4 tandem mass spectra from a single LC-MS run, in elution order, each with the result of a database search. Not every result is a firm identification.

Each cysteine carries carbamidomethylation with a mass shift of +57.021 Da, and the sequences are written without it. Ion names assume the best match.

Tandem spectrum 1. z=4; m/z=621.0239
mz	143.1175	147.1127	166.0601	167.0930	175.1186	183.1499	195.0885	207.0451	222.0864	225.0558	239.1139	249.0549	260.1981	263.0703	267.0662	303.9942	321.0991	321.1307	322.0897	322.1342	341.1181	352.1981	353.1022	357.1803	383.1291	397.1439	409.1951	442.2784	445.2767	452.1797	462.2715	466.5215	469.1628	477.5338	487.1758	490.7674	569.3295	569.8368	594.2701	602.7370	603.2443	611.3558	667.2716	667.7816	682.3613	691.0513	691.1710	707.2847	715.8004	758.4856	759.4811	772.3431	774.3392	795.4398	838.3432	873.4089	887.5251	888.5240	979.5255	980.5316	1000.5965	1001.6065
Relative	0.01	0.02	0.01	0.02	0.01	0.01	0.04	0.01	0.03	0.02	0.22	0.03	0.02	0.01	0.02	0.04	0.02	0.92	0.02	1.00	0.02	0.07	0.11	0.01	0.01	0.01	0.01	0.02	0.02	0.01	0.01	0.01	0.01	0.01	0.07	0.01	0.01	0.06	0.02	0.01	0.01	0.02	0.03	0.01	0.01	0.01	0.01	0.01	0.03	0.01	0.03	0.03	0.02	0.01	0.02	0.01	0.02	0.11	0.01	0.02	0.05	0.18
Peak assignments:
147.1127  y1
477.5338  b12+++
594.2701  y4
667.2716  b11++
707.2847  b12-NH3++
715.8004  b12++
772.3431  b13++
774.3392  y6-CH4SO
838.3432  y6
873.4089  y7-CH4SO
Best candidate: NPDFHGFHHDEPIVDEWNM[Oxidation]K with an M+1 precursor - leaning, 65%
Precursor neutral mass: 2480.066 Da (M+1 peak)

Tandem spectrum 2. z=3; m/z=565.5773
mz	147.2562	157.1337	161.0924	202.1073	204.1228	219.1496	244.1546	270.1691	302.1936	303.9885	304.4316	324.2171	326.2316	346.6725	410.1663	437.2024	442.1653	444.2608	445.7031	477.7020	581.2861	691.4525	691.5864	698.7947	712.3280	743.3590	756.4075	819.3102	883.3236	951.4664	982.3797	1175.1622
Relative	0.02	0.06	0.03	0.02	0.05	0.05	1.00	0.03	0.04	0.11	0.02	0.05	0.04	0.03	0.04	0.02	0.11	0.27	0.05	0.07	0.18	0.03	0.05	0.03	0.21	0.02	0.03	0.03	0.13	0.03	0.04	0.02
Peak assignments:
442.1653  b7++
581.2861  y5
712.3280  y6
883.3236  b7
Best candidate: YGREDM[Oxidation]DVMGMAFR with an M+1 precursor - tentative, 60%
Precursor neutral mass: 1693.710 Da (M+1 peak)

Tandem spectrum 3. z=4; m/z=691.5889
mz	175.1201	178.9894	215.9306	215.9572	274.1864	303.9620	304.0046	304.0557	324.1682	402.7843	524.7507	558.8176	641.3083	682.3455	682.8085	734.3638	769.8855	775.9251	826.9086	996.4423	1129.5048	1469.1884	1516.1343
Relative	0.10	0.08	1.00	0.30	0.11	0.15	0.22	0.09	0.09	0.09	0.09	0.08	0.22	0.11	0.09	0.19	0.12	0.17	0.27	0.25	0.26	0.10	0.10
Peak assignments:
324.1682  b3
641.3083  y5
734.3638  y12++
769.8855  y13++
826.9086  y14++
996.4423  b9
1129.5048  y9
Best candidate: SVHLSDENNLNAPIKPFEDPEHMK with an M+2 precursor - fairly confident, 90%
Modified residues: none
Intensity explained: 33%
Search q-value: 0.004
Precursor neutral mass: 2762.326 Da (M+2 peak)
Order taken from the database: S1-H3, L4-N9, P13-K15, P16-D19, P20-K24

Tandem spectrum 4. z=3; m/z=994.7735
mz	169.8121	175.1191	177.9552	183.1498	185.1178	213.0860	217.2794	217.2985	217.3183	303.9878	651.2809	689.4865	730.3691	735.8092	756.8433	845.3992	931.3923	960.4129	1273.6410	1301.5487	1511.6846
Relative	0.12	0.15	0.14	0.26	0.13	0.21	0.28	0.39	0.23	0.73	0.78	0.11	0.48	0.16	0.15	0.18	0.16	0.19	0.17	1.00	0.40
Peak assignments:
175.1191  y1
213.0860  internal PD
651.2809  y11++
730.3691  y6
845.3992  y7
931.3923  b8
960.4129  y8
1301.5487  y11
1511.6846  y13
Best candidate: MLNQEEGEYYNVPIPDEDDPDTELR with an M+1 precursor - fairly confident, 90%
Modified residues: none
Intensity explained: 55%
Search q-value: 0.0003
Precursor neutral mass: 2981.299 Da (M+1 peak)
Order taken from the database: M1-E8, Y9-V12, P13-I14, P15-E17, P20-L24

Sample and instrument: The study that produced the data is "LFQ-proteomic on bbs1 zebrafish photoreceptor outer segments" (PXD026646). Organism(s): Danio rerio. Sample details: material: photoreceptor outer segments (retina); genotype: bbs1 knockout; time: adult, 5 months; extract: sucrose gradient enriched outer segments. Proteins were digested with trypsin. Run on Q Exactive HF, fragmented with HCD.